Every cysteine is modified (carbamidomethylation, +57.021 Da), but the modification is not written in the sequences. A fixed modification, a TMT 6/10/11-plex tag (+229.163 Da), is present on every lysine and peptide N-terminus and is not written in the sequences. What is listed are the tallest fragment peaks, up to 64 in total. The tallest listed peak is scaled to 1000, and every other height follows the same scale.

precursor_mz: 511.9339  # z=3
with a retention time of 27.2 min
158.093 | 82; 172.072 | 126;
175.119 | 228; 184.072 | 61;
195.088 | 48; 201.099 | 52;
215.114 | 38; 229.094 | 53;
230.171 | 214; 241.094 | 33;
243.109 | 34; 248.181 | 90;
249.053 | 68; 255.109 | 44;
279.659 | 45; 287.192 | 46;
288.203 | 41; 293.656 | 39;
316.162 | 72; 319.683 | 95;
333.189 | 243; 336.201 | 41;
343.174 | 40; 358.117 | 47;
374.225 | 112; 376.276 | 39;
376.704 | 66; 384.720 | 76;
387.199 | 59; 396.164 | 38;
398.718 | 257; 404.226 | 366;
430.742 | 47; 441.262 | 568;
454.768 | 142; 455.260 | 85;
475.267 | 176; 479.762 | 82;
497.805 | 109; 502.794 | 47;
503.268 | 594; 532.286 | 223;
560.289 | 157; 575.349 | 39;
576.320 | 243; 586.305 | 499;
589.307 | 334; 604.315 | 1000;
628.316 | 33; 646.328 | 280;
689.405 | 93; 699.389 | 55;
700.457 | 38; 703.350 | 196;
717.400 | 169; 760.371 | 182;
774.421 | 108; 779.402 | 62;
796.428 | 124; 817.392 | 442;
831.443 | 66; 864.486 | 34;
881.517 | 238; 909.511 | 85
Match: GSETLGGGGGGAAGTR
Confidence: 99%
Formula: C58[13C]4H105N20[15N]O24 | Theoretical neutral mass: 1532.7746 Da | Organism: Mus musculus | Neutral mass: 1532.780 Da
Assignments: {"158.093": "y1-NH3", "172.072": "int GGG", "175.119": "y1", "229.094": "int GGGG", "230.171": "cleaved tag", "243.109": "int GGGA", "287.192": "b1", "316.162": "y3-NH3", "333.189": "y3", "343.174": "y9-H2O 2+", "374.225": "b2", "387.199": "y4-NH3", "404.226": "y4", "475.267": "y5", "503.268": "b3", "532.286": "y6", "576.320": "a4", "586.305": "b4-H2O", "589.307": "y7", "604.315": "b4", "628.316": "y8-H2O", "646.328": "y8", "689.405": "a5", "699.389": "b5-H2O", "703.350": "y9", "717.400": "b5", "760.371": "y10", "774.421": "b6", "817.392": "y11", "831.443": "b7"}

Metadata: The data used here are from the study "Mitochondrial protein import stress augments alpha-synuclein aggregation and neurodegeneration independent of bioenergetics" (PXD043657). Organism(s): Mus musculus. The sample: material: spinal cord, Triton X-100 insoluble fraction; extract: 0.5% Triton X-100 insoluble fraction. Enzyme: trypsin. Source instrument: Orbitrap Fusion Lumos.